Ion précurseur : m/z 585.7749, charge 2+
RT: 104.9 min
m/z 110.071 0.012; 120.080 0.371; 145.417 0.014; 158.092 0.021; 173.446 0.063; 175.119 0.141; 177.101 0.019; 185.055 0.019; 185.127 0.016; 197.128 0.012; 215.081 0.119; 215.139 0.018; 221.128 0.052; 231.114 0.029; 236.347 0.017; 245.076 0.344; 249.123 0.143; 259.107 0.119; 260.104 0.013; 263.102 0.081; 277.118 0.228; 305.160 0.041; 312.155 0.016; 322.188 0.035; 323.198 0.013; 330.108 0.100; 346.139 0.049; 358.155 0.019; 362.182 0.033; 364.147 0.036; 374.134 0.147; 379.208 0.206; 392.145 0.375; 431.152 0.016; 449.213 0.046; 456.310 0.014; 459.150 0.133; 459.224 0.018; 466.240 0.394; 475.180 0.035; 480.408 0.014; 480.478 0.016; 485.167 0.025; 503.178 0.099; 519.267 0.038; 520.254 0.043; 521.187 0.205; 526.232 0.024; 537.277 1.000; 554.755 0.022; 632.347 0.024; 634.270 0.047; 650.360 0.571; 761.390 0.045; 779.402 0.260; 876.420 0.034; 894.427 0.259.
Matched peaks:
m/z 175.119: y1 +R
m/z 322.188: y2 +F
m/z 379.208: y3 +G
m/z 466.240: y4 +S
m/z 537.277: y5 +A
m/z 650.360: y6 +I
m/z 779.402: y7 +E
m/z 894.427: y8 +D
m/z 277.118: b2 +[+27.9949]-TF
m/z 392.145: b3 +D
m/z 521.187: b4 +E
m/z 634.270: b5 +I
m/z 158.092: y1-17
m/z 305.160: y2-17
m/z 362.182: y3-17
m/z 449.213: y4-17
m/z 519.267: y5-18
m/z 520.254: y5-17
m/z 632.347: y6-18
m/z 761.390: y7-18
m/z 876.420: y8-18
m/z 259.107: b2-18
m/z 374.134: b3-18
m/z 503.178: b4-18
m/z 249.123: a2
m/z 364.147: a3
m/z 185.127: int(IA)
m/z 245.076: int(DE)
m/z 263.102: int(FD)
m/z 120.080: Imm-F
Peptide: [+27.9949]-TFDEIASGFR
Assignment confidence: good
Other contenders: n/a
Modified residues: formylation on the N-terminus
Molecular formula: C52H75N13O18
Error: -0.0 ppm
Matched intensity: 86%
Backbone bonds with an ion: 8 of 9
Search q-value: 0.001
Source protein: Solute carrier family 2, facilitated glucose transporter member 1 (Slc2a1, P17809)
Residues: 459-468
Taxon: Mus musculus
Measured neutral mass: 1169.535 Da
Residues the ladder does not order: T1-F2

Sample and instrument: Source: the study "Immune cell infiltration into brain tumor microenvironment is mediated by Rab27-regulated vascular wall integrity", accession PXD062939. The sample under study is from Mus musculus. The sample: genotype: Rab27a/b double heterozygous; time: 3 months of age. Cleavage enzyme: trypsin. Spectrometer: Orbitrap Fusion.